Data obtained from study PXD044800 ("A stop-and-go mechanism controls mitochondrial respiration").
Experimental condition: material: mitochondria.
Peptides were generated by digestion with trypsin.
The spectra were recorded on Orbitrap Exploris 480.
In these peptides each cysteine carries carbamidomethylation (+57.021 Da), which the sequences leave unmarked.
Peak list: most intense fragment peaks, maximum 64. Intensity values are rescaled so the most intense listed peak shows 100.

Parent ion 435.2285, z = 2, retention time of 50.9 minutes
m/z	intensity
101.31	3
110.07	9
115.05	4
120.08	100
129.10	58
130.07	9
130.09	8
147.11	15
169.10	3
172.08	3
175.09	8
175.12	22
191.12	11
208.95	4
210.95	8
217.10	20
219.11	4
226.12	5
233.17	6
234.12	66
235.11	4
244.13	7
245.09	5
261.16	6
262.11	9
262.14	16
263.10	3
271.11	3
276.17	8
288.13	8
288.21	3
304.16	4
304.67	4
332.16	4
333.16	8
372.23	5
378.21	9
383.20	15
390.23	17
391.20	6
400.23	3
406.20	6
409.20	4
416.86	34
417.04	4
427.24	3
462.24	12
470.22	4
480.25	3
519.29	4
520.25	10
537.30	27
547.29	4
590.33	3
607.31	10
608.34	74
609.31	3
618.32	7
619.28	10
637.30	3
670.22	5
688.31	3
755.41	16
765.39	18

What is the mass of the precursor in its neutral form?
It is 868.442 Da, since (m/z − 1.00728) × 2 gives that value.

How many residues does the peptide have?
The peptide has 7 residues.

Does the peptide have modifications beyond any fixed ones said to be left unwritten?
No, there is none to report.

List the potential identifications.
NFAFKDK (99%)

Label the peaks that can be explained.
120.08 imm F; 129.10 y1-H2O; 130.09 y1-NH3; 147.11 y1; 191.12 internal-FA-CO; 219.11 internal-FA; 234.12 a2; 244.13 y2-H2O; 245.09 b2-NH3; 262.11 b2; 262.14 y2; 276.17 internal-FK; 304.67 y5 2+; 333.16 b3; 372.23 y3-H2O; 378.21 y6 2+; 390.23 y3; 391.20 internal-FKD; 462.24 internal-AFKD; 519.29 y4-H2O; 537.30 y4; 590.33 y5-H2O; 608.34 y5; 755.41 y6

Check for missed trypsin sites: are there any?
Count: 1. Location: after K5.

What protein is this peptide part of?
ADP,ATP carrier protein 1 (AAC1, P04710), residues 94 to 100; the same sequence is also encoded elsewhere (other genes: 2).